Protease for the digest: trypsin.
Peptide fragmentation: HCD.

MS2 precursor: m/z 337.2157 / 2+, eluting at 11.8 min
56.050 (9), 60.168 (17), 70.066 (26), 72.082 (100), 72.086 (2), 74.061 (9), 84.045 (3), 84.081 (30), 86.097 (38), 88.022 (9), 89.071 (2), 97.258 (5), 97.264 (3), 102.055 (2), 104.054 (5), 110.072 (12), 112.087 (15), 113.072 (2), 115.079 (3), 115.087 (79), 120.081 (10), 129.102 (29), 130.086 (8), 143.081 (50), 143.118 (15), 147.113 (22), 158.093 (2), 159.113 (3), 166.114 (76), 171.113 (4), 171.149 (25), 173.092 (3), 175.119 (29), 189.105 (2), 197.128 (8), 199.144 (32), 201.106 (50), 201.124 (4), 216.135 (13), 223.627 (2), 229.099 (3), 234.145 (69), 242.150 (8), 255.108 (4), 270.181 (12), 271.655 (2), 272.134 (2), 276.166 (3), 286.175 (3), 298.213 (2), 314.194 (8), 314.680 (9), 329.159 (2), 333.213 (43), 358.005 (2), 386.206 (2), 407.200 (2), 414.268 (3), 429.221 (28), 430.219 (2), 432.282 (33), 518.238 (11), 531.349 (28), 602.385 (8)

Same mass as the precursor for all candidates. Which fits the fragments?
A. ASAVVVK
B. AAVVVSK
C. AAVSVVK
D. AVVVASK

B
The b and y ion matches total 2 for A, 8 for B, 6 for C and 5 for D.

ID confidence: 0.99
Identified fragments: 72.08 V immonium, 84.08 K-NH3 immonium, 115.09 a_2, 129.10 y_1-H2O, 130.09 y_1-NH3, 143.08 b_2, 143.12 int. AV-CO, 147.11 y_1, 171.11 int. AV, 171.15 int. VV-CO, 199.14 int. VV, 216.14 y_2-H2O, 234.15 y_2, 242.15 b_3, 270.18 int. AVV, 286.18 int. VVS, 298.21 int. VVV, 333.21 y_3, 414.27 y_4-H2O, 432.28 y_4, 531.35 y_5, 602.39 y_6